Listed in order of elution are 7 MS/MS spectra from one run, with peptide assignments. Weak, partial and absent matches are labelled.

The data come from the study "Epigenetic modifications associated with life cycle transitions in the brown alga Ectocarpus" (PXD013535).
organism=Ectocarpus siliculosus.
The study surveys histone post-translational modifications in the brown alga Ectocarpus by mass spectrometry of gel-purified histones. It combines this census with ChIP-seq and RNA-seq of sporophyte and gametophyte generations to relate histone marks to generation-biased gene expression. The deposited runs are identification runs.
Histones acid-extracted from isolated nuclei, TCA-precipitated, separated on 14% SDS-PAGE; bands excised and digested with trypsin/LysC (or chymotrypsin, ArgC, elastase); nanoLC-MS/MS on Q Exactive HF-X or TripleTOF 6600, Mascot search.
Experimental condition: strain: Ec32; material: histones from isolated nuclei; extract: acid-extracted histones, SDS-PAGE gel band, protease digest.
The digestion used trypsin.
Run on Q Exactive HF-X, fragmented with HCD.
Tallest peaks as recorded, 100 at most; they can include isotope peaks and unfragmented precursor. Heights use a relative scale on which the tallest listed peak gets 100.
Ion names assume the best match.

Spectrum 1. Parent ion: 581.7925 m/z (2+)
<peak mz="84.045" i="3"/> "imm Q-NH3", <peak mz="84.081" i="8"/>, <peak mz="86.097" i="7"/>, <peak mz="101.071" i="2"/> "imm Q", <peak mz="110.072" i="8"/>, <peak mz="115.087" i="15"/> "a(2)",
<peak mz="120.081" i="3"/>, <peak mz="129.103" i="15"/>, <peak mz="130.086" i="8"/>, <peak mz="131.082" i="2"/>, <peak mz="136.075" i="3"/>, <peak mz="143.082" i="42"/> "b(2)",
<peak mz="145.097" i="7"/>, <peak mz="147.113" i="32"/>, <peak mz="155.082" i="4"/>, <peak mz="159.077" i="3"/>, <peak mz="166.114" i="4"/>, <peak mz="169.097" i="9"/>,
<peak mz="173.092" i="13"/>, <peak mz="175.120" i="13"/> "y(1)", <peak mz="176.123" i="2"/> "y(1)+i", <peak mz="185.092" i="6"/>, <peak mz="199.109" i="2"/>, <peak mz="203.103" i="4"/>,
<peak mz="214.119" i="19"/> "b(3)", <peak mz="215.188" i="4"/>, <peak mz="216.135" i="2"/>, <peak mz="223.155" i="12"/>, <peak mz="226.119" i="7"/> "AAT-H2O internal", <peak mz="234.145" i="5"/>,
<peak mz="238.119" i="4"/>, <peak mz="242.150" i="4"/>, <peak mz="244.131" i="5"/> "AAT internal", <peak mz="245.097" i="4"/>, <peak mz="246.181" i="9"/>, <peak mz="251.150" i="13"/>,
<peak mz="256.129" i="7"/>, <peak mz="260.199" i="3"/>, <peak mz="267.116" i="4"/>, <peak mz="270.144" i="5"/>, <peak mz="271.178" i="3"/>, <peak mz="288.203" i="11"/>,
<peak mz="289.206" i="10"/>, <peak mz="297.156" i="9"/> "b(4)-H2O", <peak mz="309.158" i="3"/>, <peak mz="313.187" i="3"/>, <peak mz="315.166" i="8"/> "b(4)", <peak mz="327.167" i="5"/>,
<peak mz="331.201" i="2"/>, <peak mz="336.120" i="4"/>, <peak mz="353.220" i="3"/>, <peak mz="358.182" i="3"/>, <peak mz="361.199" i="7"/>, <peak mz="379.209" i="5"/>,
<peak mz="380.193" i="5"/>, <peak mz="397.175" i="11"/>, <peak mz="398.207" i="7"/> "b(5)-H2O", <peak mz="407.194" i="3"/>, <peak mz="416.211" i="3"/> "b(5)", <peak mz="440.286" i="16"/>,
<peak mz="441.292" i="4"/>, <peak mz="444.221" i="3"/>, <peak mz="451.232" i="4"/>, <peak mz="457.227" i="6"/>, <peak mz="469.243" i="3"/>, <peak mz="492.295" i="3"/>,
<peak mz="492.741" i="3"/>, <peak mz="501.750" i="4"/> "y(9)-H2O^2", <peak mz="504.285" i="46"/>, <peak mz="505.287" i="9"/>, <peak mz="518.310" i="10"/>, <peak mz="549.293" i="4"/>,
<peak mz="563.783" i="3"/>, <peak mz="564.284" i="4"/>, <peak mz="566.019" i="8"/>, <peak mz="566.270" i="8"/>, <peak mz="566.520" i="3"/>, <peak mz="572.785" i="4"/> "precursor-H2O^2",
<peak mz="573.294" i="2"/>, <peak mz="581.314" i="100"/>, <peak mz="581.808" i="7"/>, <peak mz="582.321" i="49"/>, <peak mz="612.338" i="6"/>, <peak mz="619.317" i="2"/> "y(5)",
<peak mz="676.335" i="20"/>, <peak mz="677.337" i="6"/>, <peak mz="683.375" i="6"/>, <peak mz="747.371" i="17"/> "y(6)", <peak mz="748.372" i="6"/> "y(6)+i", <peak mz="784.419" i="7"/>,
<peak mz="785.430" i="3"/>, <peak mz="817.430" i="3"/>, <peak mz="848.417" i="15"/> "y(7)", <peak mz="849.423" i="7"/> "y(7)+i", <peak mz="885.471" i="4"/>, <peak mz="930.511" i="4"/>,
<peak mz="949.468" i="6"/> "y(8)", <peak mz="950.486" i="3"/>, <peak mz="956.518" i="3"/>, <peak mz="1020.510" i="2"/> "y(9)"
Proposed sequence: AAATTQQQTSR - 99%
Explained intensity: 23%
Protein match: Lipolytic enzyme, G-D-S-L (Esi_0061_0125, D8LR17)

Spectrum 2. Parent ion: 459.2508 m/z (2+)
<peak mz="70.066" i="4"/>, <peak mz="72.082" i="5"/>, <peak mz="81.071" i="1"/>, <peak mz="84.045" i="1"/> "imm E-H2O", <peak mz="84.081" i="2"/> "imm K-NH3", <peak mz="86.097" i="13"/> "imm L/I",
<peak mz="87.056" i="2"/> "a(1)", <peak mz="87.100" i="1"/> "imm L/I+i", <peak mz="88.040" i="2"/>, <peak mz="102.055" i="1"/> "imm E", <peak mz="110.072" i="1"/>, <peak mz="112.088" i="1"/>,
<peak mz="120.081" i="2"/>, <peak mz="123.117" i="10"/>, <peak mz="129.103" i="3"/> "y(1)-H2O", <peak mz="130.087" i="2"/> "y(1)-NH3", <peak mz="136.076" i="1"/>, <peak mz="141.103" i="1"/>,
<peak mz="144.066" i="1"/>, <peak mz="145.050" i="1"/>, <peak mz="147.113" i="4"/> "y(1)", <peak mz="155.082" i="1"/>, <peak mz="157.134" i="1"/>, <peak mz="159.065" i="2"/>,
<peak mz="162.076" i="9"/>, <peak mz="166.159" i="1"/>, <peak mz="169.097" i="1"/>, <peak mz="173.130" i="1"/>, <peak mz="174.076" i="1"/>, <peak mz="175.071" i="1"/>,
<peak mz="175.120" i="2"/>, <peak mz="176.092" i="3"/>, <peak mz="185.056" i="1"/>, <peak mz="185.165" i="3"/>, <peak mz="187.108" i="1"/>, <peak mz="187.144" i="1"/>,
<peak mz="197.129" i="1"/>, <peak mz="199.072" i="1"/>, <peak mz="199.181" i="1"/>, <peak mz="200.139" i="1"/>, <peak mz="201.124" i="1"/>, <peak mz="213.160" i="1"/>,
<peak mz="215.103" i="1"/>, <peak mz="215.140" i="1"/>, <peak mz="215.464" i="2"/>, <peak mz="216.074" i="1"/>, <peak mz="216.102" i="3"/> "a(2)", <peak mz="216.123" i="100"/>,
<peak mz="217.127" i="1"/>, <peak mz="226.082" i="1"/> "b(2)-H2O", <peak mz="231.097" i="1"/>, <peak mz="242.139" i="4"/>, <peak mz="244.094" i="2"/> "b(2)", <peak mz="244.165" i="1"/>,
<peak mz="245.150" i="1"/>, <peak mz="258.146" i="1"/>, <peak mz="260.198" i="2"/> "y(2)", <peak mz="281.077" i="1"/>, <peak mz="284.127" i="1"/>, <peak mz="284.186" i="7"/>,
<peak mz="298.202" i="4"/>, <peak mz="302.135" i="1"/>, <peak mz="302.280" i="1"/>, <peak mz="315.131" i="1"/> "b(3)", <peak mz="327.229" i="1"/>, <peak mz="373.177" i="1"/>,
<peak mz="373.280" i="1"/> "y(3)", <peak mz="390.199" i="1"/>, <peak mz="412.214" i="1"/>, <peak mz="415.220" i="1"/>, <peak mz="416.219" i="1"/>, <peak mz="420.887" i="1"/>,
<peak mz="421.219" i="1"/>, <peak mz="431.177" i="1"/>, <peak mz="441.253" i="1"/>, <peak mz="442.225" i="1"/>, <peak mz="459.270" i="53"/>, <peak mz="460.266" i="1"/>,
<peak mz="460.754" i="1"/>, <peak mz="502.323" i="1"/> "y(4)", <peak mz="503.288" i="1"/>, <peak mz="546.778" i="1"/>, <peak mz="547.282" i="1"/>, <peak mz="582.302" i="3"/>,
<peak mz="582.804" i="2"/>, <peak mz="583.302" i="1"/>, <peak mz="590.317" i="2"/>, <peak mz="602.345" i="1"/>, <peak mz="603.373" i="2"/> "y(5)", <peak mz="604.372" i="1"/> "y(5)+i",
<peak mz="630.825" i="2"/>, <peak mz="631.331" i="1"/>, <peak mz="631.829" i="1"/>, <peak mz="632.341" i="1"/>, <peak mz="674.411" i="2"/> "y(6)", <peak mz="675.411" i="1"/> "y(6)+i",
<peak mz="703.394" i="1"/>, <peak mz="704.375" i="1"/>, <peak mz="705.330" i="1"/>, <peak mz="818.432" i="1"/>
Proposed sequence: NQ(deam)ATELLK - 45%; else N(deam)QATELLK - 40%
These differ only in where the modification sits.
Protein match: 60S ribosomal protein L7a (Esi_0043_0040, D8LN40)

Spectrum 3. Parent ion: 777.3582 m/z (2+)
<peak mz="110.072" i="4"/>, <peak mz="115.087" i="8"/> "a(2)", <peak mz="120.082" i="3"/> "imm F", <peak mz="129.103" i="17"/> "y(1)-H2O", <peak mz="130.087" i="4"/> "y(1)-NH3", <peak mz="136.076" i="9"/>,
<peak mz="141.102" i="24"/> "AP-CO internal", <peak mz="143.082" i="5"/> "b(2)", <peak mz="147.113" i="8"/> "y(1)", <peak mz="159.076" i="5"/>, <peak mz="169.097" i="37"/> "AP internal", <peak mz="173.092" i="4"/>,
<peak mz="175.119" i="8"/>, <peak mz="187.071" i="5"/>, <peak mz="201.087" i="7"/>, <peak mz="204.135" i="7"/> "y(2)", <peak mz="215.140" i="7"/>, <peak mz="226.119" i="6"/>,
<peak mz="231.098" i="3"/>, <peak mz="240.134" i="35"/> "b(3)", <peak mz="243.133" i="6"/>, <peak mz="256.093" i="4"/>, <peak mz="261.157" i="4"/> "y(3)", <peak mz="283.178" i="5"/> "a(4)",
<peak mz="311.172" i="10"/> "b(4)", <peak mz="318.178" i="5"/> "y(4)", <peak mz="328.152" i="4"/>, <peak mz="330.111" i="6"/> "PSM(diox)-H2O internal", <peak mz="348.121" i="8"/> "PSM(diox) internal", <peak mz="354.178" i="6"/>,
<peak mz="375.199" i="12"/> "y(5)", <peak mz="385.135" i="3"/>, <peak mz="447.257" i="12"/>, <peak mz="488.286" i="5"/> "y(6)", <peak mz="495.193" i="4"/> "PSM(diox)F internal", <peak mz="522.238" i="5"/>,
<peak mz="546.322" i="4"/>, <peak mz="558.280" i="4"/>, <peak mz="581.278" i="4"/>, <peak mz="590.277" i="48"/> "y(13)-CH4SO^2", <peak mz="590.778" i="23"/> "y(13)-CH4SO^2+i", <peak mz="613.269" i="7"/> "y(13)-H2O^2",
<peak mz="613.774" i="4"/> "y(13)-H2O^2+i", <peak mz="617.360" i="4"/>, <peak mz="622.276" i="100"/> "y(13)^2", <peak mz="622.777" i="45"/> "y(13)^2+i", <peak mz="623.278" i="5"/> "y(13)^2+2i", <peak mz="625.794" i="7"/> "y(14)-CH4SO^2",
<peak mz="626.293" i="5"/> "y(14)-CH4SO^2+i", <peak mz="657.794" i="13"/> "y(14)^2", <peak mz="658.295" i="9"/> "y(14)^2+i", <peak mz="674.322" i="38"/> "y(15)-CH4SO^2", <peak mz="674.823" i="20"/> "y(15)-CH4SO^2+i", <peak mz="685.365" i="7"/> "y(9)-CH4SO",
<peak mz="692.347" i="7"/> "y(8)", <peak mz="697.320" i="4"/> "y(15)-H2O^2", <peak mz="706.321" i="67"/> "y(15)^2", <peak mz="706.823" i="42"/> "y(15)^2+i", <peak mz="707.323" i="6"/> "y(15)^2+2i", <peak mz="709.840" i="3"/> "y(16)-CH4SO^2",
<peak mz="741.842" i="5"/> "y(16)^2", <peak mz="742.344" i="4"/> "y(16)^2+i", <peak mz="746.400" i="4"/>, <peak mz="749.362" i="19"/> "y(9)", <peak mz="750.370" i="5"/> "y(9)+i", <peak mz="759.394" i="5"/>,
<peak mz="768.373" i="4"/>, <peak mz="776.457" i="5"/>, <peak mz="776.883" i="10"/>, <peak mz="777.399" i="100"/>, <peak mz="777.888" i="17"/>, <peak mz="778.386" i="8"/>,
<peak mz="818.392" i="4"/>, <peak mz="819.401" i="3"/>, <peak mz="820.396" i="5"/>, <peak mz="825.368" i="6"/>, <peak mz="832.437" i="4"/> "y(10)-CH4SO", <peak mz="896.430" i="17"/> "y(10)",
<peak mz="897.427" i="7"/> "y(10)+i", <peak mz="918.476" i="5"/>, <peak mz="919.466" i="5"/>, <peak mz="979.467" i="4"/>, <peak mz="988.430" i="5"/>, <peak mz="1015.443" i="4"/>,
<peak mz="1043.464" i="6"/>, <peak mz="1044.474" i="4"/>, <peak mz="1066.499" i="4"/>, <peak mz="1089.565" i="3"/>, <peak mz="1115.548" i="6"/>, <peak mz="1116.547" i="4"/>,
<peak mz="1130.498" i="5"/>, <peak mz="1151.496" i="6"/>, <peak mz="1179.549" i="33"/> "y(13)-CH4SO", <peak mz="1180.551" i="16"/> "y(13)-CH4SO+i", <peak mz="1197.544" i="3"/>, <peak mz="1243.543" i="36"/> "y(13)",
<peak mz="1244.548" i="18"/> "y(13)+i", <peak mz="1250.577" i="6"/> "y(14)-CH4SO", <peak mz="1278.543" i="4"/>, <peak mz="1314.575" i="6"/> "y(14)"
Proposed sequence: AAPAPSM(diox)FGGM(ox)LGGGGK - 90%
Explained intensity: 70%
Protein match: ZNF598/HEL2 PAH domain-containing protein (Esi_0638_0005, D7G5E7)

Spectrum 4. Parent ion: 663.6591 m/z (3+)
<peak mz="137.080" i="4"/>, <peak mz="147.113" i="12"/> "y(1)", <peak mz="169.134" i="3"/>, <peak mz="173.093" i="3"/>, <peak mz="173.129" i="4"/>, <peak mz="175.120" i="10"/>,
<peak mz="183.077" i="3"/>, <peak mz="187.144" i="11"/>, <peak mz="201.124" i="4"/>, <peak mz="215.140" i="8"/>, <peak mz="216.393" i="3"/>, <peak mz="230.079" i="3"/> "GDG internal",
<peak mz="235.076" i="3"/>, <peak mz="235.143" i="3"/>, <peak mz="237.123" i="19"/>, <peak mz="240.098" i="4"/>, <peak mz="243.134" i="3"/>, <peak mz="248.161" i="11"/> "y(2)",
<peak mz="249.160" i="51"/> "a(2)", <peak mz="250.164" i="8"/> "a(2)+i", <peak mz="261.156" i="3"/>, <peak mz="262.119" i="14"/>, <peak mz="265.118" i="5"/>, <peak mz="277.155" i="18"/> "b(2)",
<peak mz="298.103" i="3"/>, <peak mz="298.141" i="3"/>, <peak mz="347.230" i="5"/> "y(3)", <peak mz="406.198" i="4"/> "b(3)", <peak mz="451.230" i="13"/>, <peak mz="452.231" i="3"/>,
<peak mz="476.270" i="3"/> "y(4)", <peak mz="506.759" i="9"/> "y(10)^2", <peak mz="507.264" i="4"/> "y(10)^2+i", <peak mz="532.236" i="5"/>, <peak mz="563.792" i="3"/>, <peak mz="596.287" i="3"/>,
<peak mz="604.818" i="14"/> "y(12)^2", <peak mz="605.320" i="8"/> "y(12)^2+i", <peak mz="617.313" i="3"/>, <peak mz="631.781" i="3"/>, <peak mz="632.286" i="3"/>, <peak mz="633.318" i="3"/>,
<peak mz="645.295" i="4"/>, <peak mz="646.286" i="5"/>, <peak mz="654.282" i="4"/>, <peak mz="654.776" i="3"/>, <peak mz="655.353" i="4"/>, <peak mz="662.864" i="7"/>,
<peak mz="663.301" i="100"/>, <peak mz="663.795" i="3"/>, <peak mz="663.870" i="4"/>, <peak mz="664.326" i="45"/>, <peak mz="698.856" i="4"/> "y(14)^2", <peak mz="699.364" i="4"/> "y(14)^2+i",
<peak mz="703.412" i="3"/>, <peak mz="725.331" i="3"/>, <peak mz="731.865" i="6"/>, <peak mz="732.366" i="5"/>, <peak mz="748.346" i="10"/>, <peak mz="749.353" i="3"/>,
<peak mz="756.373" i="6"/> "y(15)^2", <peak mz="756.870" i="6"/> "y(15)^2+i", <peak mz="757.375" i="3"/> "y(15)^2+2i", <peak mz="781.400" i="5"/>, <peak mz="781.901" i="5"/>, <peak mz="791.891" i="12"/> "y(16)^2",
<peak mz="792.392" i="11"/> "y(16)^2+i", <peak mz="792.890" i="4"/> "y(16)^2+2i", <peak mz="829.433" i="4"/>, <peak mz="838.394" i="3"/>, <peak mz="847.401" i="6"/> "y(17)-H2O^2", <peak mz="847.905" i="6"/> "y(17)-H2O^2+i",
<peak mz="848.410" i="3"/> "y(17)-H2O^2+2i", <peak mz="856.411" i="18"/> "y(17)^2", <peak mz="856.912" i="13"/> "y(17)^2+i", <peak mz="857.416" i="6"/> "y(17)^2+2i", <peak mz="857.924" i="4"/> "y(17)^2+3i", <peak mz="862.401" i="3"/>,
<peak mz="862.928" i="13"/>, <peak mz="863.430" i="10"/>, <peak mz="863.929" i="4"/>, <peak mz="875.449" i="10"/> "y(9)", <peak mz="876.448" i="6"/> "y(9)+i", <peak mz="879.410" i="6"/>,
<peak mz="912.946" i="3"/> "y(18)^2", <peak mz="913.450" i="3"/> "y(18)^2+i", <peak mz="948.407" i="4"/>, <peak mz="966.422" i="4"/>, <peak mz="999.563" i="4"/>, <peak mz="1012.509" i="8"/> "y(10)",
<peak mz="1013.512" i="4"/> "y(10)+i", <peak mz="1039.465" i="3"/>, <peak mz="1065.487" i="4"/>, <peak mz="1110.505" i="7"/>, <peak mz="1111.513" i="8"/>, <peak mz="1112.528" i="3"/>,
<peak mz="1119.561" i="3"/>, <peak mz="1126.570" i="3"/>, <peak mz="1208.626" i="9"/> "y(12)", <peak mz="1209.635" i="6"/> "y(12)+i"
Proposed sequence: YLEADSTPVHGDGAVEVTK as its M+1 isotope - 99%
Explained intensity: 40%
Protein match: Uncharacterized protein (Esi_0387_0002, D7FZT4)

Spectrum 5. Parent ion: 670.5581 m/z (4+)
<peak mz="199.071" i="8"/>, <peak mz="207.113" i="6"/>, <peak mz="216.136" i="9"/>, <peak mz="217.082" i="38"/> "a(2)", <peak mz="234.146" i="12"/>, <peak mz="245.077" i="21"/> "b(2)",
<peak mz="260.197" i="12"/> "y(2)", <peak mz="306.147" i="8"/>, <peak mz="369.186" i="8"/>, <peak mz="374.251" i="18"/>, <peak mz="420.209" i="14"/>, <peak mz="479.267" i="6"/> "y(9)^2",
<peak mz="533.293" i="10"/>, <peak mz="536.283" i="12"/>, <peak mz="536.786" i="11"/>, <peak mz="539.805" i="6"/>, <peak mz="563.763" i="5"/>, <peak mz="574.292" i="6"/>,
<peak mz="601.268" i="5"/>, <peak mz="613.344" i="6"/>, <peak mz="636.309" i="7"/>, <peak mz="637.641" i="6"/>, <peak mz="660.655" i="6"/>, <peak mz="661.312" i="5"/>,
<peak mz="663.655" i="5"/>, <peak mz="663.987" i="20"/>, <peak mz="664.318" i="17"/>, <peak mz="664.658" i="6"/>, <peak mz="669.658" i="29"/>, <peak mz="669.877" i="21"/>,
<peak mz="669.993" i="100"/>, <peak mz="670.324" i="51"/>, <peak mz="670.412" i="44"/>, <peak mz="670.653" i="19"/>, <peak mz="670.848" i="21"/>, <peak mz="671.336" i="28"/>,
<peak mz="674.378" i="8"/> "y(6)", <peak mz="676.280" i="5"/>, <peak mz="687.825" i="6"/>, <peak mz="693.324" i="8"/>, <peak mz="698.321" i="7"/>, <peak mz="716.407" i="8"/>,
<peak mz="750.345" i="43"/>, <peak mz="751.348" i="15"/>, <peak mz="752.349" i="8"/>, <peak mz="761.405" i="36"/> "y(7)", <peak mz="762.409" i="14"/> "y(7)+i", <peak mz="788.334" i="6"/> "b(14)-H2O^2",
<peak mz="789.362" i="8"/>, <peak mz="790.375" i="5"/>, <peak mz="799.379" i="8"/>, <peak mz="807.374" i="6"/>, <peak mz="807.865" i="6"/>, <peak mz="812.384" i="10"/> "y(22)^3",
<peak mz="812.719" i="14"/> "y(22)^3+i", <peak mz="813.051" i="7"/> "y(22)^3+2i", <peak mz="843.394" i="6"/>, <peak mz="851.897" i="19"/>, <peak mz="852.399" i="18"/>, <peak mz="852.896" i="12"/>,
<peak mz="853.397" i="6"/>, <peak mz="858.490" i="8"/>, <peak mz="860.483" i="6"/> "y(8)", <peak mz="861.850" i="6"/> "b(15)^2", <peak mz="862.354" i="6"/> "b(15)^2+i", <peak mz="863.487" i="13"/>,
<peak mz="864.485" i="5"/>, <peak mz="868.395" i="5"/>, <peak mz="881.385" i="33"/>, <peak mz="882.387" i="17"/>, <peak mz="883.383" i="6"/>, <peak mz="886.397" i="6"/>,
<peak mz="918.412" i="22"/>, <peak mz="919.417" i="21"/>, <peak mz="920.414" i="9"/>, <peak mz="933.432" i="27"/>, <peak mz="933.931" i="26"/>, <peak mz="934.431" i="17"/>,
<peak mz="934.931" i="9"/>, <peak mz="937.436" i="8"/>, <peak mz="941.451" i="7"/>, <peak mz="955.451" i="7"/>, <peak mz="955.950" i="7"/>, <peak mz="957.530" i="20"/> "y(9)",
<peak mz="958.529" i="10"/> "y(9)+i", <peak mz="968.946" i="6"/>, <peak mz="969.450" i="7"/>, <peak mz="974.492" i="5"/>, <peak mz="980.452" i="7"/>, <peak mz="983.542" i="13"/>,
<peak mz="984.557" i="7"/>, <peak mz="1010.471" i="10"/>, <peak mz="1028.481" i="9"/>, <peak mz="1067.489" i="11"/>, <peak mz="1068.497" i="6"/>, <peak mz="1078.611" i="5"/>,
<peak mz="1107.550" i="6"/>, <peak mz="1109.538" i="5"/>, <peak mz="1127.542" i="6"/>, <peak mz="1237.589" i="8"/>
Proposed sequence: DESTFC(pam)HASGTKEEEPVSGLEDIK - 35%

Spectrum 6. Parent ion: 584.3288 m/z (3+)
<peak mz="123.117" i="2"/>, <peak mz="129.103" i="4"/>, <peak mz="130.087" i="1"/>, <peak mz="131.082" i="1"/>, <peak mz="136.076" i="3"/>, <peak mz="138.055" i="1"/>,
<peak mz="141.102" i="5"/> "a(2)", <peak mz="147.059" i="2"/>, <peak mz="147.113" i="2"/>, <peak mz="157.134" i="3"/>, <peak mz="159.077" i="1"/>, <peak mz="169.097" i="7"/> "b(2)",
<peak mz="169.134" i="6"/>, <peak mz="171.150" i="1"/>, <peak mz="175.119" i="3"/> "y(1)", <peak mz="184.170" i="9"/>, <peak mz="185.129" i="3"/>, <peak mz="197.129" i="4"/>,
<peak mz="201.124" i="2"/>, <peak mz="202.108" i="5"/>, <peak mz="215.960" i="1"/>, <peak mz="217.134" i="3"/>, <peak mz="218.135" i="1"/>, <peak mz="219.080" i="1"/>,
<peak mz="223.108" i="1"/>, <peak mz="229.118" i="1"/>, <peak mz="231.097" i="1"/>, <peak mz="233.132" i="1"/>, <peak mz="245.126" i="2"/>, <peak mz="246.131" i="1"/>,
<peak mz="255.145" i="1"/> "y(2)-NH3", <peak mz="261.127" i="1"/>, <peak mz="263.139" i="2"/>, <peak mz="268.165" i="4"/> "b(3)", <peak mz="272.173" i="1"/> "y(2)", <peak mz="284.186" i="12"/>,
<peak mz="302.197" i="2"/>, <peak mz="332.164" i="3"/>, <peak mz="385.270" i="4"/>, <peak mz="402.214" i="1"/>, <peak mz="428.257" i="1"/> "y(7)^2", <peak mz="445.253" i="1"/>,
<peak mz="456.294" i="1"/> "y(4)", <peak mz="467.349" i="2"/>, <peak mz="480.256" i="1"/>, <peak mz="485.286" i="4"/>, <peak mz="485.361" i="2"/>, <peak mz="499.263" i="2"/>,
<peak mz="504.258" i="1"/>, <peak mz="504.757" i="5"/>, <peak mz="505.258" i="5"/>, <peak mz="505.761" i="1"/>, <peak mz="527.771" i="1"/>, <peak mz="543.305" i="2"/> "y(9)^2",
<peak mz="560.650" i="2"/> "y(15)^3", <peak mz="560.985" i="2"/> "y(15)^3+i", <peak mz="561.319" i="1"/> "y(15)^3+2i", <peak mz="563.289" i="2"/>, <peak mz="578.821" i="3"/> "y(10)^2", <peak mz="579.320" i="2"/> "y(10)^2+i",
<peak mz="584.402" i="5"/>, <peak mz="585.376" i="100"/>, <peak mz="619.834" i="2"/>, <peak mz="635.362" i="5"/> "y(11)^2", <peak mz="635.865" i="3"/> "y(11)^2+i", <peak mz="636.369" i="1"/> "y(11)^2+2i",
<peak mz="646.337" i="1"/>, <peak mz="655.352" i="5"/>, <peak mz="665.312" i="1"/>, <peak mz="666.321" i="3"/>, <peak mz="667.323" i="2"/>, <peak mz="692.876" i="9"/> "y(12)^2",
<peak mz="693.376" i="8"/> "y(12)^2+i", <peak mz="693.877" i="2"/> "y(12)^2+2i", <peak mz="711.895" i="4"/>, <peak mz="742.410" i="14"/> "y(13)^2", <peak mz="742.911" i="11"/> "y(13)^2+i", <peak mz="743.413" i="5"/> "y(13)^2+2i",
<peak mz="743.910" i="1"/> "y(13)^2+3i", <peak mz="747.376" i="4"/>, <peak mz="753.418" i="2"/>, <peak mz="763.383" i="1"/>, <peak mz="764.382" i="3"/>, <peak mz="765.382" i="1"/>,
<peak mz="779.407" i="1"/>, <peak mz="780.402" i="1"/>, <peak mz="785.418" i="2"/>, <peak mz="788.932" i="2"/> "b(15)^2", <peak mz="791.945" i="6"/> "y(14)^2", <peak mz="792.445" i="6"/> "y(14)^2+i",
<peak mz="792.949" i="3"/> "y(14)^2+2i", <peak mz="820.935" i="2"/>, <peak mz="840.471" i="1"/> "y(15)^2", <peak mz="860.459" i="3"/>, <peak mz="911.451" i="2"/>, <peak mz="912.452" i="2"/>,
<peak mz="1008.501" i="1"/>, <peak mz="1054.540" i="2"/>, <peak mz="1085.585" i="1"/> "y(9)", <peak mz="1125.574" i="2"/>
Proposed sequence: APVVDLATEQK(me)EIAPR - 60%; else APVVDLATEQKE(me)IAPR - 30%
These differ only in where the modification sits.
Protein match: Uncharacterized protein (Esi_0049_0027, D7G2W5)

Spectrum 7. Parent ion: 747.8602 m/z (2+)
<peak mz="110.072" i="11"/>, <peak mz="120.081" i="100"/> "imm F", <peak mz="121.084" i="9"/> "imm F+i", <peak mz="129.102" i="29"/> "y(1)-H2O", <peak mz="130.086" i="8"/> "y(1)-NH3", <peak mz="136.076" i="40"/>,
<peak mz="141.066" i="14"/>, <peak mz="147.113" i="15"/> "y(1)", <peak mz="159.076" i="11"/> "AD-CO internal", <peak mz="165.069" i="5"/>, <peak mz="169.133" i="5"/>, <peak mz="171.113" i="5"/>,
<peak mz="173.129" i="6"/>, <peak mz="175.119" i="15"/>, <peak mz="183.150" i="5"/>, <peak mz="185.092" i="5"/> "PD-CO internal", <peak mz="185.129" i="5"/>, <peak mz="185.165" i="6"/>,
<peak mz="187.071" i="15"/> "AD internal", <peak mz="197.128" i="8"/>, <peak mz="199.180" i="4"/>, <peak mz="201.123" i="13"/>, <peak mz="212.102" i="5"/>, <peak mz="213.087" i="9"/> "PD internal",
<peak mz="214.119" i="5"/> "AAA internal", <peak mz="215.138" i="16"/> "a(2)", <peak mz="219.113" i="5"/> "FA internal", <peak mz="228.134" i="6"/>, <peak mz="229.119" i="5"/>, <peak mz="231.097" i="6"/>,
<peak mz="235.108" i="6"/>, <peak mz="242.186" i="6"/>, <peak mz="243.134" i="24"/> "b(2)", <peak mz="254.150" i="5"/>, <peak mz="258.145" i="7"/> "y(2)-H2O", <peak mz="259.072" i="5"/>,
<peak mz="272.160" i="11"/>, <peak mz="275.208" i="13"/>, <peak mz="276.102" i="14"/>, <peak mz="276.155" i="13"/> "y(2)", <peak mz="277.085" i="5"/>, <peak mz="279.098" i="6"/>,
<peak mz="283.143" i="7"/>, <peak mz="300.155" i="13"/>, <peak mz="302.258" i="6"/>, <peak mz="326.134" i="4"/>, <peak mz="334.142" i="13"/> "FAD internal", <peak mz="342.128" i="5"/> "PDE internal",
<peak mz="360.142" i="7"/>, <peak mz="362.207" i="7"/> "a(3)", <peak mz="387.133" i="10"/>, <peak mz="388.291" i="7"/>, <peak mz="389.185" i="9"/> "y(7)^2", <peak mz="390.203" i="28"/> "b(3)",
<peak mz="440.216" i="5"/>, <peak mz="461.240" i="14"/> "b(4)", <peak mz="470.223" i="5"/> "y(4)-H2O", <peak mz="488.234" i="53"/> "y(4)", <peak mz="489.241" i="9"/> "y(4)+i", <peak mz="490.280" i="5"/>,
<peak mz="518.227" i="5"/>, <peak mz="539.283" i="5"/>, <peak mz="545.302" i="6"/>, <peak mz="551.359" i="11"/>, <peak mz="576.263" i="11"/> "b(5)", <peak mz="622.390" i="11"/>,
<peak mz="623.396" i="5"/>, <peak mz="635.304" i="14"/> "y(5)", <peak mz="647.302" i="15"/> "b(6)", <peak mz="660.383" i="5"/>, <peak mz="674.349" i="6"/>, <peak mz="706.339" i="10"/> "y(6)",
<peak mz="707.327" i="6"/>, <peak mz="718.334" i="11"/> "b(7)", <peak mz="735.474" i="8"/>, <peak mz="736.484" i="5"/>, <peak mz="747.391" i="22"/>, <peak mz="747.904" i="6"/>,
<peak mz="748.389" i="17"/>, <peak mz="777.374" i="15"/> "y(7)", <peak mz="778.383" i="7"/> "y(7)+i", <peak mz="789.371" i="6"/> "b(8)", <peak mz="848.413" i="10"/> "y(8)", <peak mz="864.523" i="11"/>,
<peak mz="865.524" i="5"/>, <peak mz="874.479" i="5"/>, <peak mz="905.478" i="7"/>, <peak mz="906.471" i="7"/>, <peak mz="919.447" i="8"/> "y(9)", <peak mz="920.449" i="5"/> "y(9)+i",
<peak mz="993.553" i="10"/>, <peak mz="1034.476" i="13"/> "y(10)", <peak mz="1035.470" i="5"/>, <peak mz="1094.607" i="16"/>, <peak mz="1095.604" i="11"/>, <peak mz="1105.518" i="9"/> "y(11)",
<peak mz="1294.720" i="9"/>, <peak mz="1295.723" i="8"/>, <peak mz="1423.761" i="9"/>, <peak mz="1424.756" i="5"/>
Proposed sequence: (fo)-TLFADAAAAFPDEK - 85%
Explained intensity: 51%
Protein match: 3-oxoacyl-[acyl-carrier-protein] reductase (Esi_0002_0211, D7FQ82)